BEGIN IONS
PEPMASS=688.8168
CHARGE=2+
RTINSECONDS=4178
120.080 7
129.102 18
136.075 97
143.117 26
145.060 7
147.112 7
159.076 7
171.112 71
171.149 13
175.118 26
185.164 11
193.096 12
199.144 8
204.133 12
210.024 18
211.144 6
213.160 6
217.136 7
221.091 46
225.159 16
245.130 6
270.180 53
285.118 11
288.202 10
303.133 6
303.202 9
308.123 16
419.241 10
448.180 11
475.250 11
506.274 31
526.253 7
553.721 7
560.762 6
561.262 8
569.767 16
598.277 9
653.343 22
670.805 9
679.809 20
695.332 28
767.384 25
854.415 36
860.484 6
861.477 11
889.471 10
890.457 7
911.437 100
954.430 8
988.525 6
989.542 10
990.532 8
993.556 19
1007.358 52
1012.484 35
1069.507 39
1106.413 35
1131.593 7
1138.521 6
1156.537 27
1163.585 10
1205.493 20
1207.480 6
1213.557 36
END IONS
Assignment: YGSGTGSNFSMLR
Conf.: confident
Not ruled out: none
Mods: none
Theoretical neutral mass: 1375.6190 Da
Precursor error: -0.0 ppm
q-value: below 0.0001
Observed mass: 1375.619 Da
Residues whose order the peaks leave open: none
Peak assignments: 120.08 [Imm-F]; 136.08 [Imm-Y]; 145.06 [int. GS]; 159.08 [int. GT]; 175.12 [y(1)]; 193.10 [a(2)]; 217.14 [int. ML-CO]; 221.09 [b(2)]; 245.13 [int. ML]; 288.20 [y(2)]; 308.12 [b(3)]; 419.24 [y(3)]; 448.18 [b(5)-H2O]; 506.27 [y(4)]; 526.25 [y(10)-H2O²⁺]; 569.77 [y(11)-H2O²⁺]; 598.28 [y(12)-H2O²⁺]; 653.34 [y(5)]; 679.81 [precursor-H2O²⁺]; 767.38 [y(6)]; 854.42 [y(7)]; 911.44 [y(8)]; 1012.48 [y(9)]; 1069.51 [y(10)]; 1138.52 [y(11)-H2O]; 1156.54 [y(11)]; 1213.56 [y(12)]

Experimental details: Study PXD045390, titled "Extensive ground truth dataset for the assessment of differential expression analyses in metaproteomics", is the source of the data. The proteins underwent trypsin digestion. Mass spectrometer Orbitrap Exploris 480, fragmentation HCD.